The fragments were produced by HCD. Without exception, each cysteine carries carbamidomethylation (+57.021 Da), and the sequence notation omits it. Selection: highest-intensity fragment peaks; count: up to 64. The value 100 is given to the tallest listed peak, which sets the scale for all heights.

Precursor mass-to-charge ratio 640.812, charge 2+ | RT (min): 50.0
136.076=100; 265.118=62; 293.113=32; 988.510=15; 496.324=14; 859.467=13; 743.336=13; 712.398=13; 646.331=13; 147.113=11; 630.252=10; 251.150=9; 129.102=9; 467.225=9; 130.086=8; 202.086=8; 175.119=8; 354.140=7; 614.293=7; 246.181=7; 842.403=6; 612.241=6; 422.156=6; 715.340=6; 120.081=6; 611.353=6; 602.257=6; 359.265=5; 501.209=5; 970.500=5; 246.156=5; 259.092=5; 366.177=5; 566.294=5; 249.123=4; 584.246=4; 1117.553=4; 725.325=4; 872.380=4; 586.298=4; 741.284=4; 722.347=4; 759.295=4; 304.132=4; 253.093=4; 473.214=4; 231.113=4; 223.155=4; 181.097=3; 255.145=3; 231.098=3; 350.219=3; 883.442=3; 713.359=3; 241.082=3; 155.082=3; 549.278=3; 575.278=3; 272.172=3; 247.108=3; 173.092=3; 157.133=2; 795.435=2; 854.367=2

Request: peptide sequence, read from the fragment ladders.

Precursor: m/z 640.812; charge: 2+; neutral mass: 1279.609 Da.

y ions read from the C-terminal end; the starting point is water plus a proton (19.018):
y1 147.113: +128.095 = K
y2 246.181: +99.068 = V
y3 359.265: +113.084 = L/I
y4 496.324: +137.059 = H
y5 611.353: +115.029 = D
y6 712.398: +101.045 = T
y7 859.467: +147.069 = F
y8 988.510: +129.043 = E
y9 1117.553: +129.043 = possibly E
End of the y ladder to MH+: 163.06 = Y

From the N-terminus, the b series, with one proton (1.007) as its origin:
b2 293.113: +292.106 = possibly E + Y (order not shown)
b3 422.156: +129.043 = E

From these steps alone: Y[gap 129.043]EFTDHLVK. Each L may be isoleucine.

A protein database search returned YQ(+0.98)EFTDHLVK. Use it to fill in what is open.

129.043: Q(+0.98), 129.043 by calculation
The whole peptide comes to 1279.608 Da, against 1279.609 measured.

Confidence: almost certain
Peak assignments:
120.081 imm F
129.102 y1-H2O
130.086 y1-NH3
136.076 imm Y
147.113 y1
223.155 int(HL-CO)
231.098 int(Q(+0.98)E-CO)
231.113 int(FT-H2O)
241.082 int(Q(+0.98)E-H2O)
246.181 y2
249.123 int(FT)
251.150 int(HL)
253.093 int(DH)
259.092 int(Q(+0.98)E)
265.118 a2
293.113 b2
350.219 int(HLV)
354.140 int(TDH)
359.265 y3
366.177 int(DHL)
422.156 b3
467.225 int(TDHL)
496.324 y4
501.209 int(FTDH)
611.353 y5
712.398 y6
859.467 y7
970.500 y8-H2O
988.510 y8
1117.553 y9